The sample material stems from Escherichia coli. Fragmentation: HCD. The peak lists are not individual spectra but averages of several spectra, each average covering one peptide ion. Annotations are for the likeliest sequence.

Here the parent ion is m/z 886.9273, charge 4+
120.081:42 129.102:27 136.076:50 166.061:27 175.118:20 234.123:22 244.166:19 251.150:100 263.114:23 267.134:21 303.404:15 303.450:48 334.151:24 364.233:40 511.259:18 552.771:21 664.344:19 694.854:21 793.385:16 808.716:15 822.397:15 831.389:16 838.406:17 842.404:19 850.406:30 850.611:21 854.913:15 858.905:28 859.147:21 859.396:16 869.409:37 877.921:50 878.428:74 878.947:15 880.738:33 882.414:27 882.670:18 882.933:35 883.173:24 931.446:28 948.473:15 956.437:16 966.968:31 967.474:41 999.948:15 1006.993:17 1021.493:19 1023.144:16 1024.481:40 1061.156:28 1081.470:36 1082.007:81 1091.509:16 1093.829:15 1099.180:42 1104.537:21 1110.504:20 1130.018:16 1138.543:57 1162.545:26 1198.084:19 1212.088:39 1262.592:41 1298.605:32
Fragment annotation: imm F (120.081) | y1 (175.118) | b2 (251.150) | b3 (364.233) | b10 2+ (511.259) | b11-H2O 2+ (552.771) | b6 (664.344) | b8 (822.397) | y14 2+ (838.406) | b16 2+ (842.404) | precursor-H2O 4+ (882.414) | precursor-NH3 4+ (882.670) | precursor-NH3 4+ isotope (882.933) | precursor-NH3 4+ 2nd isotope (883.173) | y16 2+ (931.446) | y8 (948.473) | y17 2+ (966.968) | y17 2+ isotope (967.474) | b10 (1021.493) | y28 3+ (1023.144) | y18 2+ (1024.481) | y29 3+ (1061.156) | y19 2+ (1082.007) | b11-H2O (1104.537) | y20-NH3 2+ (1130.018) | y20 2+ (1138.543) | y10 (1162.545) | y21 2+ (1212.088) | y22 2+ (1262.592)
Match: LHINADGTQATFIDDAGEQKWAVDSIADC[+57.0215]ARR
Assignment confidence: confident
Intensity explained: 50%
Bond coverage: 16 of 31
Residues the ladder does not order: L1-H2, A5-D6, G7-T8, Q9-A10, G17-E18, Q19-A22, V23-D24, S25-R31